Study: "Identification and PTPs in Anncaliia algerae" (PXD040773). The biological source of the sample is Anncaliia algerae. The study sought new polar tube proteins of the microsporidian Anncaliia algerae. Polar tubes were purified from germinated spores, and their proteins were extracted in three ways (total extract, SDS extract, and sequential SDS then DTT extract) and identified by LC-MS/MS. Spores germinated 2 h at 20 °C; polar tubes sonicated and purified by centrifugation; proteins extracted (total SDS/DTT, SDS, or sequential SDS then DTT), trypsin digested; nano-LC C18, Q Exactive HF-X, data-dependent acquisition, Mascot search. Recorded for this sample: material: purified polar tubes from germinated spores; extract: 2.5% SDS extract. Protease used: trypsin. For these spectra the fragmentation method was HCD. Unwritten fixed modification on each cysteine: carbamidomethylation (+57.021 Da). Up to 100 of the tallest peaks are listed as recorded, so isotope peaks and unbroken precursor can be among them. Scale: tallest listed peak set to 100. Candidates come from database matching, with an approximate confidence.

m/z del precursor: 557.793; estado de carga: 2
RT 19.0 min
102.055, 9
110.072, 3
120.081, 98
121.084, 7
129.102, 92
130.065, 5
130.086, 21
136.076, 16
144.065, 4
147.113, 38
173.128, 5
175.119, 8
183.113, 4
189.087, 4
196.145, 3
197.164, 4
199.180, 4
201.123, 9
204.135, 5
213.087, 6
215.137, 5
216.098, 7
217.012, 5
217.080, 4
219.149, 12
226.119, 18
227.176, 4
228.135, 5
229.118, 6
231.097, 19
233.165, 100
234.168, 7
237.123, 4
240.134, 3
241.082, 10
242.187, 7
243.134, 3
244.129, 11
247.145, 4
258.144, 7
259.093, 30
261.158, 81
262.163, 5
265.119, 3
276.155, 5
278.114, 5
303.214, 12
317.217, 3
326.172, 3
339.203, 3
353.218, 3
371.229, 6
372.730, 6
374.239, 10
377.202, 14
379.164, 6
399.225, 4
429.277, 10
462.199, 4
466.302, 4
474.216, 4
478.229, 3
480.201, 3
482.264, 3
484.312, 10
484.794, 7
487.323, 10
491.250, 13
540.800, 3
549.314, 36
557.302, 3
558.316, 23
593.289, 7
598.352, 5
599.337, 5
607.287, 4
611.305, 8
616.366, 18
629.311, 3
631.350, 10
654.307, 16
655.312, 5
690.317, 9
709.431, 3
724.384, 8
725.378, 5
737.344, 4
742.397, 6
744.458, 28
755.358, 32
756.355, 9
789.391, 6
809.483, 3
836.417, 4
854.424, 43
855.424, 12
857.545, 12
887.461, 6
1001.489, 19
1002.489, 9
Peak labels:
y1 +K 147.113
y2 +E 276.155
y3 +T 377.202
y4 +N 491.250
y5 +Y 654.307
y6 +T 755.358
y7 +V 854.424
y8 +F 1001.489
b2 +IF 261.158
y1-H2O 129.102
y1-NH3 130.086
y2-H2O 258.144
y4-NH3 474.216
y4-H2O++ 237.123
y6-H2O 737.344
y7-H2O 836.417
a2 233.165
internal-VT-CO 173.128
internal-VT-H2O 183.113
internal-VT 201.123
internal-TE-H2O 213.087
internal-NT 216.098
internal-FV-CO 219.149
internal-TE 231.097
internal-FV 247.145
internal-TY 265.119
internal-YN 278.114
internal-VTYN 478.229
imm E 102.055
imm F 120.081
imm Y 136.076
imm F 13C 121.084
a2 13C 234.168
b2 13C 262.163
y5 13C 655.312
y6 13C 756.355
y7 13C 855.424
y8 13C 1002.489
Top candidate: IFVTYNTEK
How sure: 99%
PTMs: none | Molecular formula: C52H79N11O16 | Calculated mass: 1113.5706 Da | Cleavages seen: 8 of 8 | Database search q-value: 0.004 | Taxon: Anncaliia algerae | Observed mass: 1113.571 Da | Stretches of unproven order: none